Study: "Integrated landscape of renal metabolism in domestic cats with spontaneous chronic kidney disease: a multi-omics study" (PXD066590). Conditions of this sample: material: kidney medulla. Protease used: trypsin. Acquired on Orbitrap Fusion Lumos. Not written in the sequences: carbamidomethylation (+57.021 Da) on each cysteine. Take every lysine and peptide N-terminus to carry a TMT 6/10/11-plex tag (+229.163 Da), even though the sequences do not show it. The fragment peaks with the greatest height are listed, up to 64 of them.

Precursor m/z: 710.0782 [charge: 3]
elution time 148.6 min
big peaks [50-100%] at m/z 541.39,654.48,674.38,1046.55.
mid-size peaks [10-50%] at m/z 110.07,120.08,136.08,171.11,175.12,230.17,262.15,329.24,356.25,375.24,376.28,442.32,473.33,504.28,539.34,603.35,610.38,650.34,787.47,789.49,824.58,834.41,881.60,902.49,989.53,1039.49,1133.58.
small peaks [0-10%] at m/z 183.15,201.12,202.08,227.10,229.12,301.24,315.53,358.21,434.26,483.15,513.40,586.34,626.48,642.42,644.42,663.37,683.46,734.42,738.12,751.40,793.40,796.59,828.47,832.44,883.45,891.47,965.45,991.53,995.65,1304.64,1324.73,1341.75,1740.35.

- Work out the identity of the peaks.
  175.12,y1 +R
262.15,y2 +S
375.24,y3 +L
504.28,y4 +E
603.35,y5 +V
674.38,y6 +A
787.47,y7 +I
902.49,y8 +D
989.53,y9 +S
1046.55,y10 +G
1133.58,y11 +S
1304.64,y13 +GN
329.24,b1 +V
442.32,b2 +L
541.39,b3 +V
654.48,b4 +I
824.58,b6 +GL
881.60,b7 +G
995.65,b8 +N
1341.75,b12
358.21,y3-17
1324.73,b12-17
301.24,a1
513.40,a3
626.48,a4
796.59,a6
171.11,IG internal
201.12,LS internal
202.08,NS internal
229.12,DI internal
230.17,whole tag

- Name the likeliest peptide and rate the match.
    VLVIGLGNSGSDIAVELSR 0.99

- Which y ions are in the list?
  y1, y2, y3, y4, y5, y6, y7, y8, y9, y10, y11 and y13.

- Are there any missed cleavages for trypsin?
  The peptide contains none.

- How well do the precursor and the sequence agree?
  Theoretical m/z = 710.0774, thus error = +1.2 ppm.